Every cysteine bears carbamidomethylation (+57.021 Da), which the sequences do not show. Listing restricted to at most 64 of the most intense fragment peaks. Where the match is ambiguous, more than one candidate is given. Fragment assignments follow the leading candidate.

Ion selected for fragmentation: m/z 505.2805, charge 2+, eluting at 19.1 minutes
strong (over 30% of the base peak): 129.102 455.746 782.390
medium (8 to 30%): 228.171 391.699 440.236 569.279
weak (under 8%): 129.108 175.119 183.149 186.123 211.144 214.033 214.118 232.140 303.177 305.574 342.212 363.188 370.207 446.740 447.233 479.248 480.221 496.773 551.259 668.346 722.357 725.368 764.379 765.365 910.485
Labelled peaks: 175.119 -> y1+ +R | 232.140 -> y2+ +G | 303.177 -> y3+ +A | 440.236 -> y4+ +H | 569.279 -> y5+ +E | 668.346 -> y6+ +V | 725.368 -> y7+ +G | 363.188 -> y7++ | 782.390 -> y8+ +G | 391.699 -> y8++ | 910.485 -> y9+ +K | 455.746 -> y9++ | 228.171 -> b2+ +VK | 342.212 -> b4+ +GG | 764.379 -> y8-H2O+ | 765.365 -> y8-NH3+ | 446.740 -> y9-H2O++ | 447.233 -> y9-NH3++ | 211.144 -> b2-NH3+ | 186.123 -> internal KG | 214.118 -> internal GGV
Peptide candidates:
* VKGGVEHAGR	99%
PTMs: none
Monoisotopic mass: 1008.5465 Da
Precursor error: -0.0 ppm
From protein: Matrix extracellular phosphoglycoprotein (Mepe, Q8K4L6)
Measured neutral mass: 1008.546 Da

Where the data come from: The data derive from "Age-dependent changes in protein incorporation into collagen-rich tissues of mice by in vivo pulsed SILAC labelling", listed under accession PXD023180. Sample source (organism): Mus musculus. Sample conditions: treatment: pulsed SILAC heavy lysine diet. The digest was prepared with trypsin. How were the ions fragmented? By HCD.